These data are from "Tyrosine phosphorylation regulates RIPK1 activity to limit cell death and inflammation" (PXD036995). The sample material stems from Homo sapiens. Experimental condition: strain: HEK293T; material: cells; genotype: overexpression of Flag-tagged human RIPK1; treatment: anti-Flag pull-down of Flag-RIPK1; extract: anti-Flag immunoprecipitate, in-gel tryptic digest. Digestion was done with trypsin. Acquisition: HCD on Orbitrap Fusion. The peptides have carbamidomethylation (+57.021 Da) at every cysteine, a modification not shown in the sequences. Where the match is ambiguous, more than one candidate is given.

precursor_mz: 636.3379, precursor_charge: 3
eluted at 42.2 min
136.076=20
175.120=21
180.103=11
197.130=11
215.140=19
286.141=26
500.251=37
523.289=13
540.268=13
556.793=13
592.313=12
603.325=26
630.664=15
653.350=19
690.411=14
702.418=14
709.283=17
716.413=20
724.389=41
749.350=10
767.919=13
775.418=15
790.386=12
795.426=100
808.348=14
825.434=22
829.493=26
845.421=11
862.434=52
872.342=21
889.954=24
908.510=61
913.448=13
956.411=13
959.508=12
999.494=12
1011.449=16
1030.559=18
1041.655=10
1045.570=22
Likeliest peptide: KEDGFTALHLAALNNHR (firm, 99%)
Mods: none
Molecular formula: C83H131N27O25
Calculated mass: 1905.9809 Da
Precursor error: +5.7 ppm
Share of listed intensity explained: 58%
Cleavages seen: 11 of 16
Protein: E3 ubiquitin-protein ligase MIB2 (MIB2, Q96AX9)
Position in protein: 631-647
Organism: Homo sapiens
Stretches of unproven order: G4-A7, N14-H16
Marked peaks: 175.120 (y1) | 500.251 (b9²⁺) | 523.289 (y9²⁺) | 540.268 (y4) | 556.793 (b10²⁺) | 592.313 (b11²⁺) | 630.664 (prec-NH3³⁺) | 653.350 (y5) | 724.389 (y6) | 749.350 (b7) | 767.919 (y14²⁺) | 795.426 (y7) | 825.434 (y15²⁺) | 862.434 (b8) | 889.954 (y16²⁺) | 908.510 (y8) | 999.494 (b9) | 1045.570 (y9)